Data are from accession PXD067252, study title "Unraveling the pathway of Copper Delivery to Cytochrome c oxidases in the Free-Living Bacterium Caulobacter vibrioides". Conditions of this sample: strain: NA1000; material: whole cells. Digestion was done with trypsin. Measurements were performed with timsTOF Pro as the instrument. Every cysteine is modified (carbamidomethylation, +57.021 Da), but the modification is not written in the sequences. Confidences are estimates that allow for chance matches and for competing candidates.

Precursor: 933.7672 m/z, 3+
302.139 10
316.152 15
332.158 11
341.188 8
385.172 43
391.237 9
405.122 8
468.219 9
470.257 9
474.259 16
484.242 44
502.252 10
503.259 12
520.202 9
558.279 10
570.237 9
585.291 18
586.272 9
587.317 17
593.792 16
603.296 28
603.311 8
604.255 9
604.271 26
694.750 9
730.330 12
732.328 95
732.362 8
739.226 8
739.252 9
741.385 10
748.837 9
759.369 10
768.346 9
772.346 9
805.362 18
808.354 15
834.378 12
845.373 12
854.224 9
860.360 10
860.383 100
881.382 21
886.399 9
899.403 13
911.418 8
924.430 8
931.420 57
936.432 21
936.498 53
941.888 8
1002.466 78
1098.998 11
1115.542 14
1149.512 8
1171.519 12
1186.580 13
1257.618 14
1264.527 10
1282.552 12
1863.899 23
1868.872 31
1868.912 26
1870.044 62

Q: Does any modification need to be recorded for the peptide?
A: No modifications to list.

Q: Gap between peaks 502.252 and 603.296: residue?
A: Gap 101.044: threonine (T), residue mass 101.048.

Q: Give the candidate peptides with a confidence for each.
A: TDVSVTYDSADQPYAAIAAQQDGQER (confidence 99%)

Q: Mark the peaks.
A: b3 316.152, PYA internal 332.158, b4-18 385.172, a5 474.259, b5-18 484.242, b5 502.252, y10^2 558.279, b6-18 585.291, PYAAIA internal 587.317, y11^2 593.792, b6 603.296, y5 604.271, y6 732.328, y14^2 759.369, y7 860.383, b8 881.382, y8 931.420, y9 1002.466, y20^2 1098.998, y10 1115.542, y21^2 1149.512, y11 1186.580, y12 1257.618, b12-18 1264.527, b12 1282.552, b18 1868.872

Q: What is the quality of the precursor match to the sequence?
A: A theoretical m/z of 933.7616 puts the error at +5.9 ppm.

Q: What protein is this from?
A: LptE superfamily protein (CCNA_03866, A0A0H3CG81), residues 118 to 143.

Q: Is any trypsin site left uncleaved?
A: No site was missed.